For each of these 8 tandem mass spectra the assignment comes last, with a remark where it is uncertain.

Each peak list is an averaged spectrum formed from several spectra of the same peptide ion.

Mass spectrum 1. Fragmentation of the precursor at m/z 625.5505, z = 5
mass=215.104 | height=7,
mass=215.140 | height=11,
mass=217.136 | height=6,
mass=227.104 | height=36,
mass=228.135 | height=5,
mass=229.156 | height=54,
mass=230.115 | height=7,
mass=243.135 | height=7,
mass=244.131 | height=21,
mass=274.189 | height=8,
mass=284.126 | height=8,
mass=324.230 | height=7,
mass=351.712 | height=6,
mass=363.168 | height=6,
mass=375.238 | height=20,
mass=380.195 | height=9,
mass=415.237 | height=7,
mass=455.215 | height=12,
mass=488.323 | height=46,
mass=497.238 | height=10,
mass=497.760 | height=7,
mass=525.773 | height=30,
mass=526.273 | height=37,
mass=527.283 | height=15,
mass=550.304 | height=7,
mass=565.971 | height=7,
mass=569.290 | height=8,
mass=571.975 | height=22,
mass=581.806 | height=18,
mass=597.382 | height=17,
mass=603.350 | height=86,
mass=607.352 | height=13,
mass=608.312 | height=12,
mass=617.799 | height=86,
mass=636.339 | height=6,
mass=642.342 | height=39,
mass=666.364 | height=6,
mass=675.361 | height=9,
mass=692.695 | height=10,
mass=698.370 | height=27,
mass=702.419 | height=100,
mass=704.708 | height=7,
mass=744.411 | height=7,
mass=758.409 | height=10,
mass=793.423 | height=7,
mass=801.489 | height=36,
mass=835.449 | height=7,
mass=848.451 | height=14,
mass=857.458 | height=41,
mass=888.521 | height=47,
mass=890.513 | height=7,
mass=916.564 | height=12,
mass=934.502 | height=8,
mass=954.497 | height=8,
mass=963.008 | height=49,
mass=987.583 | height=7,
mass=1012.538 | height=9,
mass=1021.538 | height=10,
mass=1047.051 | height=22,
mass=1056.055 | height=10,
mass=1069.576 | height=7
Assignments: 274.189 is y2; 351.712 is y6++; 375.238 is y3; 455.215 is PELN[+0.9840] internal; 488.323 is y4; 603.350 is y5; 702.419 is y6; 801.489 is y7; 888.521 is y8; 987.583 is y9
Candidate sequences:
1. VLPELN[+0.9840]GKLTGMAFRVPTPNVSVVDLTVR (0.70)
2. VLPELNGKLTGMAFRVPTPN[+0.9840]VSVVDLTVR (0.20)
Too few site-determining ions to place the modification firmly.
From protein: Glyceraldehyde-3-phosphate dehydrogenase A (gapA, P0A9B2)
Protein positions: 218-246

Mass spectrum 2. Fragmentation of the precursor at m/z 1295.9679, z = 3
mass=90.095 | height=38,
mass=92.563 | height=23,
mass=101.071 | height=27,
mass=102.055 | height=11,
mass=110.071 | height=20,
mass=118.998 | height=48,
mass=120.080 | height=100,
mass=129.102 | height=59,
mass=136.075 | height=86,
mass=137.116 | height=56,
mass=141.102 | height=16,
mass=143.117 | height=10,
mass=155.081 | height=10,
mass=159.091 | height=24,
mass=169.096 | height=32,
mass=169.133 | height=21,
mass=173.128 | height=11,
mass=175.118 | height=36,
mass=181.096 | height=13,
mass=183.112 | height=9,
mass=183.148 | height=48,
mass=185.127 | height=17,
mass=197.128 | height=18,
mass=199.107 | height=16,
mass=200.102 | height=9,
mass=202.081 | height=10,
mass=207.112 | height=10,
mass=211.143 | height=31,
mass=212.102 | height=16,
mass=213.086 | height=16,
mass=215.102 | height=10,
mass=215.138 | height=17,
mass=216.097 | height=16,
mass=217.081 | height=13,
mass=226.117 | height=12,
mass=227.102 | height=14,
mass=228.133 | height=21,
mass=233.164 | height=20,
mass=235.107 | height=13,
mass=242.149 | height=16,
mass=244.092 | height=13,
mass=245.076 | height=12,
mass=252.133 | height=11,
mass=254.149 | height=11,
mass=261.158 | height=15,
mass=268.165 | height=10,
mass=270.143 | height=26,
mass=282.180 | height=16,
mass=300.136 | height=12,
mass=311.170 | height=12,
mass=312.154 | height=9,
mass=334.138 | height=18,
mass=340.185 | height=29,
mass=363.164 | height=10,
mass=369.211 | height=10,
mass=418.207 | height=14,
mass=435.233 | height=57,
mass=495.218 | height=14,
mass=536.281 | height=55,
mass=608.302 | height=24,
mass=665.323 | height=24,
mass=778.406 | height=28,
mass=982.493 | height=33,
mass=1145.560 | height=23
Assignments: 101.071 is imm. Q; 102.055 is imm. E; 120.080 is imm. F; 136.075 is imm. Y; 175.118 is y1; 300.136 is b3; 340.185 is PIE internal; 363.164 is YAQ internal; 418.207 is y3-NH3; 435.233 is y3; 495.218 is PEGPN internal; 536.281 is y4; 608.302 is PEGPNI internal; 665.323 is y5; 778.406 is y6; 982.493 is y8; 1145.560 is y9
Candidate sequences:
1. VCPIETPEGPNIGLIN[+0.9840]SLSVYAQTNEYGFLETPYR (0.20)
2. VCPIETPEGPN[+0.9840]IGLINSLSVYAQTNEYGFLETPYR (0.20)
3. VCPIETPEGPNIGLINSLSVYAQTN[+0.9840]EYGFLETPYR (0.15)
Too few site-determining ions to place the modification firmly.

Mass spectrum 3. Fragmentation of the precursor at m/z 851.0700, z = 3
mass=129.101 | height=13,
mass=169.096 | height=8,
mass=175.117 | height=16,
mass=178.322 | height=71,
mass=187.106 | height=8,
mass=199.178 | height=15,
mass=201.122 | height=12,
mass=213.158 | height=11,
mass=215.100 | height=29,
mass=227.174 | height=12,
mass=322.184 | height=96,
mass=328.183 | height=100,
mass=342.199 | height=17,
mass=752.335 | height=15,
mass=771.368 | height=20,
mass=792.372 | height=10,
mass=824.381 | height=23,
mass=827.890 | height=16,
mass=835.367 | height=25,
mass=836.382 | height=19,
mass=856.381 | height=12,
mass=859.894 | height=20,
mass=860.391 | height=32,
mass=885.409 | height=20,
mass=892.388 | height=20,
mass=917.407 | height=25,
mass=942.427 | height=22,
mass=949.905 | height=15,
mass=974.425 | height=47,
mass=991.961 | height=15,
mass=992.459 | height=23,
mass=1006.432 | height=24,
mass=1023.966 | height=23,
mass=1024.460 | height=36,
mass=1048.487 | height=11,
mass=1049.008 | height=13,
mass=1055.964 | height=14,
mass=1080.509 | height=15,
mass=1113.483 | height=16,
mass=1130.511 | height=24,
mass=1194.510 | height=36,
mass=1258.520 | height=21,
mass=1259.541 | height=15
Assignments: 175.117 is y1; 187.106 is a2; 215.100 is b2; 322.184 is y2; 328.183 is b3; 342.199 is DIL internal; 752.335 is y6; 824.381 is y16-CH4SO++; 827.890 is y15++; 835.367 is y7-CH4SO; 836.382 is y7-CH4SO isotope; 856.381 is y16++; 974.425 is y19-CH4SO++; 1006.432 is y19++; 1023.966 is y20-CH4SO++; 1024.460 is y20-CH4SO++ isotope; 1049.008 is b21-H2O++; 1055.964 is y20++; 1194.510 is y10-CH4SO; 1258.520 is y10; 1259.541 is y10 isotope
Candidate sequences:
1. VDILVN[+0.9840]NAGGGGPKPFDM[+15.9949]PM[+15.9949]ADFR (0.45)
2. VDILVNN[+0.9840]AGGGGPKPFDM[+15.9949]PM[+15.9949]ADFR (0.45)
Too few site-determining ions to place the modification firmly.
From protein: 7alpha-hydroxysteroid dehydrogenase (hdhA, P0AET8)
Protein positions: 89-112

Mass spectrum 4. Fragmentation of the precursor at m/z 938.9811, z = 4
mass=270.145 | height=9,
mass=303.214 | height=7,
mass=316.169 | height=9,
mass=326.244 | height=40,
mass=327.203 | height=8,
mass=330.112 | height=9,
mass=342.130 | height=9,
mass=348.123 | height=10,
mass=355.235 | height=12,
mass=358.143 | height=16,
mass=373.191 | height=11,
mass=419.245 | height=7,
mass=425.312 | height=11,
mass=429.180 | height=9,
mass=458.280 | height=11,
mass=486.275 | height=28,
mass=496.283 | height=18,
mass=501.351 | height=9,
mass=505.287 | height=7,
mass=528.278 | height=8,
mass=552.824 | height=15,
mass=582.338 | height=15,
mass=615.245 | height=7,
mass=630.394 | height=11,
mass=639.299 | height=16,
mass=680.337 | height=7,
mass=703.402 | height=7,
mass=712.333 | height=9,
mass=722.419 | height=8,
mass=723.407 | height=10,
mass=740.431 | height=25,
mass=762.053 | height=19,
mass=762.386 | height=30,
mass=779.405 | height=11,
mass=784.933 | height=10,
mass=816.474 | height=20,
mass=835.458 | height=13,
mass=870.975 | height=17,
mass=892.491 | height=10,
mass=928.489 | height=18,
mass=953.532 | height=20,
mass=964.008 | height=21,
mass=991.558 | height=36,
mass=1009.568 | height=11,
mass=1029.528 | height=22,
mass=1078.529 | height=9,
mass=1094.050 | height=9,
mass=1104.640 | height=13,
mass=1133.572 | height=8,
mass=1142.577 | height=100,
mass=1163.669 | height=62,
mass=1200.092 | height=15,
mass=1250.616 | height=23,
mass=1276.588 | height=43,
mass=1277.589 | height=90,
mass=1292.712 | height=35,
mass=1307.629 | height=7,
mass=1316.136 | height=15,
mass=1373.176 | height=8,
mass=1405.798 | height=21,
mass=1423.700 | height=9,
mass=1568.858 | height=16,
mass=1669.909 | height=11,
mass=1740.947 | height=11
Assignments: 270.145 is PAT internal; 303.214 is y2; 326.244 is b3; 327.203 is LVN internal; 330.112 is MTD-H2O internal; 342.130 is DPE internal; 348.123 is MTD internal; 358.143 is PEM internal; 425.312 is b4; 429.180 is PEMA internal; 501.351 is y4; 582.338 is y9++; 615.245 is PEMADA internal; 630.394 is y5; 703.402 is y11++; 722.419 is b7-H2O; 723.407 is b7-NH3; 740.431 is b7; 762.053 is y19+++; 762.386 is PIHWEV internal; 784.933 is y12++; 816.474 is y6; 835.458 is y13++; 870.975 is y14++; 928.489 is y15++; 953.532 is y7; 964.008 is y16++; 991.558 is b10-H2O; 1009.568 is b10; 1029.528 is y17++; 1094.050 is y18++; 1104.640 is b11-H2O; 1133.572 is y19-H2O++; 1142.577 is y19++; 1163.669 is y9; 1200.092 is y20++; 1250.616 is y21++; 1292.712 is y10; 1307.629 is y22-NH3++; 1316.136 is y22++; 1405.798 is y11; 1568.858 is y12; 1669.909 is y13; 1740.947 is y14
Candidate sequences:
1. VILVNSNPATIMTDPEMADATYIEPIHWEVVRK (0.99)
Formula: C168H266N42O51S2
Monoisotopic mass: 3751.8954 Da
Matched intensity: 70%
From protein: Carbamoyl phosphate synthase large chain (carB, P00968)
Protein positions: 44-76
Order not fixed by the main ion series: V1-L3, N5-N7, P8-T10, P25-I26, R32-K33

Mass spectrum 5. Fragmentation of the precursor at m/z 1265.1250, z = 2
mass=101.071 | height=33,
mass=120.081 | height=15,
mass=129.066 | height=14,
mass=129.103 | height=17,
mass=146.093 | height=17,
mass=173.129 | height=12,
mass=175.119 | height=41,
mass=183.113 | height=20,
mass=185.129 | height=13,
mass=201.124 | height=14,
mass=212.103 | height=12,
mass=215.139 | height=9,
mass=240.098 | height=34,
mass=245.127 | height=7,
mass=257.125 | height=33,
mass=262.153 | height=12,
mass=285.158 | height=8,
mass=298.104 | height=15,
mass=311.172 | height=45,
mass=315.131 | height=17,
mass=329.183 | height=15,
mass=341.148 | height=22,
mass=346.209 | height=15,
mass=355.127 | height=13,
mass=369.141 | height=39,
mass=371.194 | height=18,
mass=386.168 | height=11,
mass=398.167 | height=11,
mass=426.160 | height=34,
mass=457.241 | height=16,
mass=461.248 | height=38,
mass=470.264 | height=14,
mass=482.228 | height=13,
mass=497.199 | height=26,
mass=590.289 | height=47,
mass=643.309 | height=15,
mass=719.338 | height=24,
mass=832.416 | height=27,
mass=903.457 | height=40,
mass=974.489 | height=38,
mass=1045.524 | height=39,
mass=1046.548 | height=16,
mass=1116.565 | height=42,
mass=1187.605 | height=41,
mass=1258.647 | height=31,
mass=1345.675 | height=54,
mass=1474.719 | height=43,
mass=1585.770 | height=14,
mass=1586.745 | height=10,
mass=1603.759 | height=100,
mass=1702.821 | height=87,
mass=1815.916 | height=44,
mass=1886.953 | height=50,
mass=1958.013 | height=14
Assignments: 101.071 is imm. Q; 173.129 is a2; 175.119 is y1; 183.113 is b2-H2O; 185.129 is AL internal; 201.124 is b2; 245.127 is y2-NH3; 257.125 is QQ internal; 262.153 is y2; 285.158 is AAAA internal; 311.172 is b3-H2O; 315.131 is QN[+0.9840]A internal; 329.183 is b3; 371.194 is N[+0.9840]AAL internal; 386.168 is QN[+0.9840]AA internal; 457.241 is b4; 461.248 is y4; 590.289 is y5; 643.309 is b6; 719.338 is y6; 832.416 is y7; 903.457 is y8; 974.489 is y9; 1045.524 is y10; 1116.565 is y11; 1187.605 is y12; 1258.647 is y13; 1345.675 is y14; 1474.719 is y15; 1585.770 is y16-H2O; 1586.745 is y16-NH3; 1603.759 is y16; 1702.821 is y17; 1815.916 is y18; 1886.953 is y19; 1958.013 is y20
Candidate sequences:
1. VTQQN[+0.9840]AALVEESAAAAAALEEQASR (0.99)
Formula: C104H173N31O42
Monoisotopic mass: 2528.2354 Da
Matched intensity: 77%
From protein: Methyl-accepting chemotaxis protein I (tsr, P02942)
Protein positions: 483-507
Order not fixed by the main ion series: V1-T2, Q22-A23

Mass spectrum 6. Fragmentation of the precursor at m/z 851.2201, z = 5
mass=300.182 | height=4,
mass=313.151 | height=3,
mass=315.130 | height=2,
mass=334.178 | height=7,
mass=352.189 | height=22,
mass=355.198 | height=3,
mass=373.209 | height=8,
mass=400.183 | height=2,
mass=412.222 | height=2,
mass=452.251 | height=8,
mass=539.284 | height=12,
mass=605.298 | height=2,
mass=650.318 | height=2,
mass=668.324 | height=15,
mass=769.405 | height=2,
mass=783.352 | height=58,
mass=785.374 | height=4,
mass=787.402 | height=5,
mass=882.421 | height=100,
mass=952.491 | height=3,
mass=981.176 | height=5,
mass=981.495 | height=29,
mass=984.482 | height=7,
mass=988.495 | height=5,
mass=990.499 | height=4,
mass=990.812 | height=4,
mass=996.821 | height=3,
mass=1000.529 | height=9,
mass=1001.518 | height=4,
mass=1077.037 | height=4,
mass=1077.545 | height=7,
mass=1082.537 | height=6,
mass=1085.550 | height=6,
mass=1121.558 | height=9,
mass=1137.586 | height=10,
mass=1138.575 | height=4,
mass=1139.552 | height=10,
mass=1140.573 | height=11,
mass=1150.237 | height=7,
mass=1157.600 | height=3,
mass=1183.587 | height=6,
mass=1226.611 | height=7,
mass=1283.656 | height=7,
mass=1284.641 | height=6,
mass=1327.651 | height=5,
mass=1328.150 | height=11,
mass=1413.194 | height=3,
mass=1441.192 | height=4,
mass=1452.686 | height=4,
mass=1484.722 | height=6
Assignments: 355.198 is b4-H2O; 373.209 is b4; 412.222 is b5-H2O; 452.251 is y4; 539.284 is y5; 650.318 is y6-H2O; 668.324 is y6; 783.352 is y7; 787.402 is b9; 882.421 is y8; 981.495 is y9; 1082.537 is y10; 1121.558 is y11-H2O; 1139.552 is y11; 1140.573 is y11 isotope
Candidate sequences:
1. VSVSGSGNVAQYAIEKAMEFGARVITASDSSGTVVDESGFTK (0.90)
Formula: C182H291N49O66S
Monoisotopic mass: 4251.0641 Da
Matched intensity: 59%
From protein: NADP-specific glutamate dehydrogenase (gdhA, P00370)
Protein positions: 235-276
Order not fixed by the main ion series: V1-S4, G5-V9, A10-S31, G39-K42

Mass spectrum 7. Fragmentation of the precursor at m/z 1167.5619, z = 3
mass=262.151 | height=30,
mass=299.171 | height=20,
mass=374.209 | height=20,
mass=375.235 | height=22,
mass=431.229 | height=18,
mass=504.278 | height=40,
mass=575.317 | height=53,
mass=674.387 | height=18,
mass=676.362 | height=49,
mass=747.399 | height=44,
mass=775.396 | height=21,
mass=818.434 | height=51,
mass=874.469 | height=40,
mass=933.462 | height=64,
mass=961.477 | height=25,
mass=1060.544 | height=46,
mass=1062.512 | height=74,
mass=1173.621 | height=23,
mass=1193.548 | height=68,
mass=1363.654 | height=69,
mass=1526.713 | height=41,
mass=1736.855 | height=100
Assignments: 262.151 is y2; 299.171 is AVQ internal; 374.209 is PIY internal; 375.235 is y3; 431.229 is PIYG internal; 504.278 is y4; 575.317 is y5; 674.387 is b6; 676.362 is y6; 747.399 is y7; 818.434 is y8; 874.469 is b8; 933.462 is y9; 1062.512 is y10; 1193.548 is y11; 1363.654 is y13; 1526.713 is y14; 1736.855 is y16
Candidate sequences:
1. VAVQYIEAW[+15.9949]ISGN[+0.9840]GC[+57.0215]VPIYGLMEDAATAEISR (0.85)
Formula: C154H238N38O51S2
Monoisotopic mass: 3499.6640 Da
Matched intensity: 88%
From protein: Malate synthase A (aceB, P08997)
Protein positions: 424-455
Order not fixed by the main ion series: V1-I6, E7-A8, W9-V16, P17-I18, G20-L21, S31-R32

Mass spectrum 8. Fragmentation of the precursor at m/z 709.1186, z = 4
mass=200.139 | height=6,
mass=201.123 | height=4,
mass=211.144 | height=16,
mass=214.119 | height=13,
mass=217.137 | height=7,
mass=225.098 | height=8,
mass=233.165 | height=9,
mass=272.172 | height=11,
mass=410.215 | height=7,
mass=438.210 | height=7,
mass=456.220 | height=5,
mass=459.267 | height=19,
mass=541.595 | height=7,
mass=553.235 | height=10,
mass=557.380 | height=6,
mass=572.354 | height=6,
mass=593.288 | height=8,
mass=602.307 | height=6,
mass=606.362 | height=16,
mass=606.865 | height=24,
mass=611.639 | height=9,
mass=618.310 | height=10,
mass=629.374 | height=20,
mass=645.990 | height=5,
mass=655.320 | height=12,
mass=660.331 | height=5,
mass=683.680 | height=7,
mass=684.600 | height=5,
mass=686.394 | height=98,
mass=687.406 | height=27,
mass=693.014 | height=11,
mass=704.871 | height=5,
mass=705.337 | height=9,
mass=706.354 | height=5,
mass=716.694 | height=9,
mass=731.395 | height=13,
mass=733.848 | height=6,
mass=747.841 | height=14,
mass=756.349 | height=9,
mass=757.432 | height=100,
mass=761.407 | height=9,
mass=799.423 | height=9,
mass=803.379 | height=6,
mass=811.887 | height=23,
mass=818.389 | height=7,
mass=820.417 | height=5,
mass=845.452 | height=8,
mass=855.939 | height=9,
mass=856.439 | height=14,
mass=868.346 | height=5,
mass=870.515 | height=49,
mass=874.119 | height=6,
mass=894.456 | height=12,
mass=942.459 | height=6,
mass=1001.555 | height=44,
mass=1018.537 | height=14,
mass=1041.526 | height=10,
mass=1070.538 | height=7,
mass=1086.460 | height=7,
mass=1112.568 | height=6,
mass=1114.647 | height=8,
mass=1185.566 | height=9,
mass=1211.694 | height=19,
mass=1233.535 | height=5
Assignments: 211.144 is PI internal; 214.119 is b2; 225.098 is SH internal; 410.215 is a4; 438.210 is b4; 459.267 is y4; 541.595 is b14+++; 553.235 is b5; 572.354 is y5; 611.639 is b16+++; 629.374 is y6; 655.320 is b17+++; 686.394 is y7; 687.406 is y7 isotope; 693.014 is b18+++; 716.694 is b19+++; 747.841 is b13++; 757.432 is y8; 799.423 is y22+++; 803.379 is b14-NH3++; 811.887 is b14++; 868.346 is b8; 870.515 is y9; 874.119 is y24+++; 1001.555 is y10; 1114.647 is y11; 1211.694 is y12
Candidate sequences:
1. VNSHN[+0.9840]GEELRGYHKPIMLAGGIGNIR (0.98)
Formula: C122H197N39O37S
Monoisotopic mass: 2832.4453 Da
Matched intensity: 65%
From protein: Phosphoribosylformylglycinamidine synthase (purL, P15254)
Protein positions: 396-421
Order not fixed by the main ion series: V1-N2, S3-H4, G6-E8, L9-H13, G23-R26

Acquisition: Sample source (organism): Escherichia coli. Spectra were acquired by HCD fragmentation.